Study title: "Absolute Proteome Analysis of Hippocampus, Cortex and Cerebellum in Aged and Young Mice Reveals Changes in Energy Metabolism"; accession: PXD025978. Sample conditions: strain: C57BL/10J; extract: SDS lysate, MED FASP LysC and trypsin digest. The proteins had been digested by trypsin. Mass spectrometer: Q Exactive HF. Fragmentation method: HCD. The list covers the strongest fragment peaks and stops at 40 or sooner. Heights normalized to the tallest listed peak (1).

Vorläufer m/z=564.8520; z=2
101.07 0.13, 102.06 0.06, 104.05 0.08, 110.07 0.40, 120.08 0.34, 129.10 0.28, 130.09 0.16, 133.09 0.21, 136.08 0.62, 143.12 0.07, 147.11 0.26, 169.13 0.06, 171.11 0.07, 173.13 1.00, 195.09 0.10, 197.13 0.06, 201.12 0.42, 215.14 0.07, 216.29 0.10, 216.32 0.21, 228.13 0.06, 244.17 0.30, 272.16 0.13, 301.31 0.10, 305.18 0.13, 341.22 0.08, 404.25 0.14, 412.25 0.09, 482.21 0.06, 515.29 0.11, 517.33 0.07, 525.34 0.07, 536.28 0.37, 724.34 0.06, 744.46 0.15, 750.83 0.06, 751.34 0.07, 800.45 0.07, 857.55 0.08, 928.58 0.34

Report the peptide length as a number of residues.
11 residues in total.

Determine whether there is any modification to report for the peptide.
The answer is no.

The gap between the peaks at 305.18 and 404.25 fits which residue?
The match is valine (V): gap 99.07, residue mass 99.07.

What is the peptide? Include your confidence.
* TVALNLLVTGK, probability 99%

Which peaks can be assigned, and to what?
129.10,y1-H2O
130.09,y1-NH3
143.12,internal VA-CO
147.11,y1
171.11,internal VA
173.13,a2
201.12,b2
228.13,internal LN
244.17,a3
272.16,b3
305.18,y3
341.22,internal LNL
404.25,y4
412.25,internal ALNL
517.33,y5
744.46,y7
857.55,y8
928.58,y9

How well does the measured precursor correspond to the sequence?
Theoretical m/z 564.8530; mass error -1.7 ppm.

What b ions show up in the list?
b2 and b3.

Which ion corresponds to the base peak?
m/z 173.13 corresponds to a2, i.e. the first 2 residues (TV), charge 1+, minus CO.